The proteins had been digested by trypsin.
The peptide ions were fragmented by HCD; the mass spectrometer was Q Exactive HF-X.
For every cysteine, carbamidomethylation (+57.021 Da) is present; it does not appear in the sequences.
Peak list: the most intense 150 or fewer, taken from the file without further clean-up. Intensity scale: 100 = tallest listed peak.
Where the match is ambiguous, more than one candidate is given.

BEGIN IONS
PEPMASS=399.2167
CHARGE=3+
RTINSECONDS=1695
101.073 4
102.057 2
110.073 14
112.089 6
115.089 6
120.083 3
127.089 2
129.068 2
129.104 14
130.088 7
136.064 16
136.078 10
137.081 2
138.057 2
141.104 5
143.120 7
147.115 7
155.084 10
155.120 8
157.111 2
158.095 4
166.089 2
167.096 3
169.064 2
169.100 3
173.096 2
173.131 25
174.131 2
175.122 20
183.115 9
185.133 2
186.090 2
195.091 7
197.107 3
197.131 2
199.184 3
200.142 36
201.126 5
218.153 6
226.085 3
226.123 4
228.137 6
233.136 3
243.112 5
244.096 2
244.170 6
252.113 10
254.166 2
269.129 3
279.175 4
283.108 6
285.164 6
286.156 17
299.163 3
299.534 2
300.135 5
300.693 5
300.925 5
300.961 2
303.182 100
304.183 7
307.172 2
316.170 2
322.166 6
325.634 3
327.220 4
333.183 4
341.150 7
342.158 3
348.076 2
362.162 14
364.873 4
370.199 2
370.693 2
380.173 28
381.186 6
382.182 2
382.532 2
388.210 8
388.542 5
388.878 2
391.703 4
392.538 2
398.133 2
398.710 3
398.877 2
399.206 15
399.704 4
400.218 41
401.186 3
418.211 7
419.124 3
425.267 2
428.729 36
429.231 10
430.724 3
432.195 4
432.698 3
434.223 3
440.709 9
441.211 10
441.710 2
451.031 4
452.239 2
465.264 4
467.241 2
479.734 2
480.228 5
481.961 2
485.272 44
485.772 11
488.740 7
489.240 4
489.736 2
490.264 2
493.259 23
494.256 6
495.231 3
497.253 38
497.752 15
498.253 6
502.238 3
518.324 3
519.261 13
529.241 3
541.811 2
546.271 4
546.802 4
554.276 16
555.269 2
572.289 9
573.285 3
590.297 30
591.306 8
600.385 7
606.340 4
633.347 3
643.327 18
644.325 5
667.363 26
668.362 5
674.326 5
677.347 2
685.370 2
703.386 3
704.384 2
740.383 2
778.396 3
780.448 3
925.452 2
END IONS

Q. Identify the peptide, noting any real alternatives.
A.
1. HNQLLATNER (99%)

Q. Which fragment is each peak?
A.
- imm. Q, 101.073
- imm. E, 102.057
- imm. H, 110.073
- imm. R-NH3, 112.089
- y1-H2O, 157.111
- y1-NH3, 158.095
- y1, 175.122
- b2, 252.113
- y2-H2O, 286.156
- b3-H2O, 362.162
- b3, 380.173
- y3-NH3, 401.186
- y3, 418.211
- a4, 465.264
- b4, 493.259
- y4-NH3, 502.238
- y4, 519.261
- y5-H2O, 572.289
- y5, 590.297
- y5 13C, 591.306
- b5, 606.340
- y6-H2O, 685.370
- y6, 703.386
- y6 13C, 704.384

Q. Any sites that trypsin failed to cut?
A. Count: 0.

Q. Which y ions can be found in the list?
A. y1, y3, y4, y5 and y6.

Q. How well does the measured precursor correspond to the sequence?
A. The calculated value is m/z 399.2108, and the resulting error is +14.8 ppm.

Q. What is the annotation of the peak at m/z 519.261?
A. The peak at m/z 519.261 belongs to y4, i.e. the last 4 residues (TNER), charge 1+.